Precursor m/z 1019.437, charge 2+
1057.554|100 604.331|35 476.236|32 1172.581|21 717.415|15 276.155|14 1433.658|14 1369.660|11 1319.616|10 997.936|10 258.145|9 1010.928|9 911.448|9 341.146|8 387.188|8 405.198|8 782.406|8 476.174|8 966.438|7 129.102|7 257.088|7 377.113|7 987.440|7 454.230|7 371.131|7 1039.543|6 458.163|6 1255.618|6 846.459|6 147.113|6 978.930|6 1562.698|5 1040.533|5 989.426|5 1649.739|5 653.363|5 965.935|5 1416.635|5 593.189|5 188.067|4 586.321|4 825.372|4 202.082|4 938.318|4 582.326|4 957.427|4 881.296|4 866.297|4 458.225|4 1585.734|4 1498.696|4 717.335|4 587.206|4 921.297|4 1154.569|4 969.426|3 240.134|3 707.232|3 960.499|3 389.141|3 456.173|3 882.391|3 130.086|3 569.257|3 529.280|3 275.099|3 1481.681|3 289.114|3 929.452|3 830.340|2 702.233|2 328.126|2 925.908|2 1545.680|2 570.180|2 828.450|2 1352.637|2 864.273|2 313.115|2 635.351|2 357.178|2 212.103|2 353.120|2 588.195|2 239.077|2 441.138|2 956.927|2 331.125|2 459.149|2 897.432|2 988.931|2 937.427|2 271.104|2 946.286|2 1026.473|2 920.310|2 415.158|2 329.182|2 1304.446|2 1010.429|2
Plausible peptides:
1. [Acetyl]-GSSN[Deamidated]SENM[Oxidation]DPNEIKAEEK, probability 0.85
2. [Acetyl]-GSSNSENM[Oxidation]DPNEIKAEEK picked at isotope +1, probability 0.10
The extra dalton could be deamidation or an isotope peak.
Calculated monoisotopic mass: 2036.8481 Da; Share of listed intensity explained: 69%; Neutral mass: 2036.859 Da; Residues whose order the peaks leave open: G1-N4
Annotated peaks for the leading candidate: 129.102 [y1-18], 130.086 [y1-17], 147.113 [y1], 212.103 [internal-PN], 258.145 [y2-18], 276.155 [y2], 313.115 [internal-SEN-18], 329.182 [internal-KAE], 331.125 [internal-SEN], 341.146 [internal-PNE], 357.178 [internal-NEI], 377.113 [internal-NM[Oxidation]D], 387.188 [y3-18], 405.198 [y3], 454.230 [internal-PNEI], 456.173 [internal-DPNE], 458.225 [y4-18], 476.236 [y4], 529.280 [y9^2], 582.326 [internal-PNEIK], 586.321 [y5-18], 604.331 [y5], 653.363 [internal-PNEIKA], 717.335 [y12^2], 717.415 [y6], 825.372 [y14^2], 828.450 [y7-18], 846.459 [y7], 960.499 [y8], 987.440 [parent-64^2], 1010.429 [parent-18^2], 1010.928 [parent-17^2], 1039.543 [y9-18], 1040.533 [y9-17], 1057.554 [y9], 1154.569 [y10-18], 1172.581 [y10], 1255.618 [y11-64], 1319.616 [y11], 1369.660 [y12-64], 1416.635 [y12-17], 1433.658 [y12], 1498.696 [y13-64], 1545.680 [y13-17], 1562.698 [y13], 1585.734 [y14-64], 1649.739 [y14]

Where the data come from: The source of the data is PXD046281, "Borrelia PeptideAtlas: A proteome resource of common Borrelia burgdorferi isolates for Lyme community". The origin of the sample is Borreliella burgdorferi. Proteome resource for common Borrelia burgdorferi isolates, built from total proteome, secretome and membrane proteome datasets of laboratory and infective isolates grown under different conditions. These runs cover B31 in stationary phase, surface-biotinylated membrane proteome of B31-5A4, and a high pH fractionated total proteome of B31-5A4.